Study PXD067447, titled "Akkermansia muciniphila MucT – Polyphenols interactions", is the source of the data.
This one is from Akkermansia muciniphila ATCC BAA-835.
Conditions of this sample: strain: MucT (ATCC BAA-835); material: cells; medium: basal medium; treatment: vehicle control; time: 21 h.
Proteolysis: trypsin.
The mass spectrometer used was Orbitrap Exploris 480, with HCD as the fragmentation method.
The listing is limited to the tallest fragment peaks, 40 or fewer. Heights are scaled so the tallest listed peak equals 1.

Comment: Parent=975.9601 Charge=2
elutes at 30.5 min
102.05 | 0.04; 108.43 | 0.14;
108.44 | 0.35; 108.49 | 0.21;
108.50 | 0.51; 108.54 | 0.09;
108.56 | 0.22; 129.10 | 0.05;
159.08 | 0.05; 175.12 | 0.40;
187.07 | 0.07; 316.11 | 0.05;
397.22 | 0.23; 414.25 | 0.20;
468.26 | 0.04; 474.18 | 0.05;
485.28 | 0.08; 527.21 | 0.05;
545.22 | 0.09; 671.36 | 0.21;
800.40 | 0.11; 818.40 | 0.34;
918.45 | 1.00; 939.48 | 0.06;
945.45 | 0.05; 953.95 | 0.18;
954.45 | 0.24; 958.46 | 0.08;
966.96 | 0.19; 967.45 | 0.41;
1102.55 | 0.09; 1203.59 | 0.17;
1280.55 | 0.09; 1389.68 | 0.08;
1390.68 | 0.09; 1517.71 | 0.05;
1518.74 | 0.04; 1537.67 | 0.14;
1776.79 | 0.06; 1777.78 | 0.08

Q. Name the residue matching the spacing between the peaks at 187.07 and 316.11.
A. Peak-to-peak difference 129.04; matches glutamate (E), residue mass 129.04.

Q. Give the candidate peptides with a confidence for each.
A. {"DAETGAWTYREWAPAAR": "very high"}

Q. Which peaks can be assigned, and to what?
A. 102.05 is immonium E | 159.08 is a2 | 175.12 is y1 | 187.07 is b2 | 316.11 is b3 | 397.22 is y4-NH3 | 414.25 is y4 | 468.26 is y5-NH3 | 474.18 is b5 | 485.28 is y5 | 527.21 is b6-H2O | 545.22 is b6 | 671.36 is y6 | 800.40 is y7 | 818.40 is y14^2 | 918.45 is y16^2 | 939.48 is y8-NH3 | 966.96 is p-H2O^2 | 967.45 is p-NH3^2 | 1102.55 is y9-NH3 | 1203.59 is y10-NH3 | 1280.55 is b11 | 1389.68 is y11-NH3 | 1390.68 is y11-NH3 13C | 1537.67 is b13 | 1776.79 is b16 | 1777.78 is b16 13C

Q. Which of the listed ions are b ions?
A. b2, b3, b5, b6, b11, b13 and b16.

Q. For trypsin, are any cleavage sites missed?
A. Number missed: 1, directly after R10.